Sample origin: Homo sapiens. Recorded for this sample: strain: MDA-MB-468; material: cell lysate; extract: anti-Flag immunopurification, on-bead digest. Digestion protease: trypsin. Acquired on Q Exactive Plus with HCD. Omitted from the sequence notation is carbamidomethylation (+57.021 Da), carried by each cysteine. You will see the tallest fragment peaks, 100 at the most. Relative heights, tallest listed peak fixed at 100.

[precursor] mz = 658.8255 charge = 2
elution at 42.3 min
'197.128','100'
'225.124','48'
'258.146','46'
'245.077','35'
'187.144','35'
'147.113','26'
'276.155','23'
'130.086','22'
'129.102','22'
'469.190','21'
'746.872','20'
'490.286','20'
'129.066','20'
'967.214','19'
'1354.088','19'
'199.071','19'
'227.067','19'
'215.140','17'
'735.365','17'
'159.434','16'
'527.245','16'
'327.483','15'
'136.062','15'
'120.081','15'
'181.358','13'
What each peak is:
  147.113 y1 +K
  276.155 y2 +E
  490.286 y4 +TL
  735.365 y6 +NM
  225.124 b2 +[Gln->pyro-Glu]-QI
  469.190 b4 +ED
  129.102 y1-H2O
  130.086 y1-NH3
  258.146 y2-H2O
  197.128 a2
  187.144 internal-TL-CO
  215.140 internal-TL
  227.067 internal-ED-H2O
  245.077 internal-ED
Interpretation: [Gln->pyro-Glu]-QIEDLNMTLEK [high, 99%]
Calculated monoisotopic mass: 1315.6330 Da; Species: Homo sapiens; Precursor neutral mass: 1315.636 Da